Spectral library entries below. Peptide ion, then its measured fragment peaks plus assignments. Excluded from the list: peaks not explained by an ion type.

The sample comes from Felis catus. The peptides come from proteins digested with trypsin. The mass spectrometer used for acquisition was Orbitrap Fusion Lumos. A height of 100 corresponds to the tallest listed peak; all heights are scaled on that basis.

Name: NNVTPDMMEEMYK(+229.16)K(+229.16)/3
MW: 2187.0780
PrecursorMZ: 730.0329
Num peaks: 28
136.075 3 immonium Y
201.123 7 int(VT)
212.066 14 b2-NH3
213.086 9 int(PD)
229.093 40 b2
230.170 19 cleaved tag
311.136 3 b3-NH3
328.161 16 b3
344.127 5 int(PDM)
376.275 17 y1
412.182 5 b4-NH3
429.207 4 b4
448.805 3 y3++
514.322 9 y4++
578.844 11 y5++
643.363 11 y6++
708.885 10 y7++
733.250 4 int(PDMMEE)
774.405 28 y8++
831.918 14 y9++
880.445 100 y10++
896.595 7 y3
930.967 32 y11++
980.500 8 y12++
1027.636 6 y4
1156.679 5 y5
1285.732 5 y6
1416.764 5 y7
Estimated probability: 99%